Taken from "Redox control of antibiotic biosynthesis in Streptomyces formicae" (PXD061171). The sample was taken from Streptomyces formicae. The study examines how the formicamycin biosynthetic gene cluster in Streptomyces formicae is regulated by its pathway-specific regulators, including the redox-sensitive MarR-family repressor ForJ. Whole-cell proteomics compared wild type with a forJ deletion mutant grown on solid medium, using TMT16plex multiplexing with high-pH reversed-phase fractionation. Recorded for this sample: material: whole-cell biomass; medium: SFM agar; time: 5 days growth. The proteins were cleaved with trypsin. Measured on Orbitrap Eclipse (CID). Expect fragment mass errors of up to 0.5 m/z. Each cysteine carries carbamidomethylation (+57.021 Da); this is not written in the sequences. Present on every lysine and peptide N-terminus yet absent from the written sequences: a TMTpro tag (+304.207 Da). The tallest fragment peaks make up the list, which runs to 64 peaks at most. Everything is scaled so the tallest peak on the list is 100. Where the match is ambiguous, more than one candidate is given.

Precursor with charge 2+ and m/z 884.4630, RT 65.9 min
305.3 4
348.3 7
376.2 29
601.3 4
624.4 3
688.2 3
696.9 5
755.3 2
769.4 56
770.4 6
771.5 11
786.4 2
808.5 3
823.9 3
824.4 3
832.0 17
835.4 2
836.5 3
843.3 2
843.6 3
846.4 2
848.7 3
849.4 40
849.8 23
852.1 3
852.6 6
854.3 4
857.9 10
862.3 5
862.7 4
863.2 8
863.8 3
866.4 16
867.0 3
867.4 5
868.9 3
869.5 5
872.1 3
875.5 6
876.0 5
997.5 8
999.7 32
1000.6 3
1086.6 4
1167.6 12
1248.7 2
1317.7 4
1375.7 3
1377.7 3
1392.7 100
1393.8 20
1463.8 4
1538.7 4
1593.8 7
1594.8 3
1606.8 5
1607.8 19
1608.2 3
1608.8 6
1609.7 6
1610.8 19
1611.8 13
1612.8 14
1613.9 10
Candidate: APQGLLDSYQSER
Match confidence: high
Modifications: only the fixed ones
Theoretical neutral mass: 1766.9124 Da
Precursor mass error: -0.5 ppm
Share of listed intensity explained: 53%
Protein's organism: Streptomyces formicae
Annotated peaks:
305.3 4 ?
348.3 7 a1
376.2 29 b1
601.3 4 b3
624.4 3 ?
688.2 3 ?
696.9 5 y12++
755.3 2 ?
769.4 56 y6
770.4 6 y6 isotope
771.5 11 b5
786.4 2 ?
808.5 3 ?
823.9 3 ?
824.4 3 ?
832.0 17 ?
835.4 2 ?
836.5 3 ?
843.3 2 ?
843.6 3 ?
846.4 2 ?
848.7 3 ?
849.4 40 ?
849.8 23 ?
852.1 3 ?
852.6 6 ?
854.3 4 ?
857.9 10 ?
862.3 5 ?
862.7 4 ?
863.2 8 ?
863.8 3 ?
866.4 16 y7-H2O
867.0 3 ?
867.4 5 ?
868.9 3 ?
869.5 5 ?
872.1 3 ?
875.5 6 parent-H2O++
876.0 5 ?
997.5 8 y8
999.7 32 b7
1000.6 3 b7 isotope
1086.6 4 b8
1167.6 12 y10
1248.7 2 ?
1317.7 4 ?
1375.7 3 y12-NH3
1377.7 3 b10
1392.7 100 y12
1393.8 20 y12 isotope
1463.8 4 ?
1538.7 4 ?
1593.8 7 b12
1594.8 3 b12 isotope
1606.8 5 ?
1607.8 19 ?
1608.2 3 ?
1608.8 6 ?
1609.7 6 ?
1610.8 19 ?
1611.8 13 ?
1612.8 14 ?
1613.9 10 ?